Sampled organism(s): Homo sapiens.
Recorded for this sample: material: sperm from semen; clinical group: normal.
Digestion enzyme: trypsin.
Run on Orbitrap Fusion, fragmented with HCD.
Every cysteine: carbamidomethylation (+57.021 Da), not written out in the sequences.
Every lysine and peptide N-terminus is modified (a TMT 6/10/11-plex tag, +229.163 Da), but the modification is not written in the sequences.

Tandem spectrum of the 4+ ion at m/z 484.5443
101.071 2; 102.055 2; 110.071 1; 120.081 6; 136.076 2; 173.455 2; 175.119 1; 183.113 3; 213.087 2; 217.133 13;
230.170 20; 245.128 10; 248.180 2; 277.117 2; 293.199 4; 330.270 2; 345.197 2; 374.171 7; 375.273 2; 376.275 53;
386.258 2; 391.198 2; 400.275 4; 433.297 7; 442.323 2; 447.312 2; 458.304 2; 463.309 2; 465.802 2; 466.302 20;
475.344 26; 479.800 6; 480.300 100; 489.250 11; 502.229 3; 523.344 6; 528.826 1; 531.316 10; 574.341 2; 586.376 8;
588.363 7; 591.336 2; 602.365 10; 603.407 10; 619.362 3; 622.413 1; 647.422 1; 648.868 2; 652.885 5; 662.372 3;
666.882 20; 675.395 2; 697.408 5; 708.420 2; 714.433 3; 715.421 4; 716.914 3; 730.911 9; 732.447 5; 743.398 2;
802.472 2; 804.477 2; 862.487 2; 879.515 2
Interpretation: DSGLKPFEQVK
Posterior probability: 0.99
Chemical formula: C80[13C]12H150N17[15N]3O24; Calculated monoisotopic mass: 1934.1445 Da; Error: +1.8 ppm; Bonds covered: 8 of 10; From protein: Long-chain-fatty-acid--CoA ligase 1 (ACSL1, P33121); Species: Homo sapiens; Residues whose order the peaks leave open: S2-G3, L4-K5
Peaks accounted for: b5^2 480.300; y1 376.275; y2 475.344; intact tag 230.170; b8^2 666.882; internal PF-CO 217.133; b3 489.250; internal PF 245.128; b7^2 602.365; y3 603.407; b9^2 730.911; y3-NH3 586.376; internal PFE 374.171; Imm-F 120.081; y4 732.447; y4-NH3 715.421; internal PFEQ 502.229; y4-H2O 714.433; Imm-Q 101.071; y5 879.515; y5-NH3 862.487; b1 345.197; Imm-E 102.055; internal FE 277.117; b6^2 528.826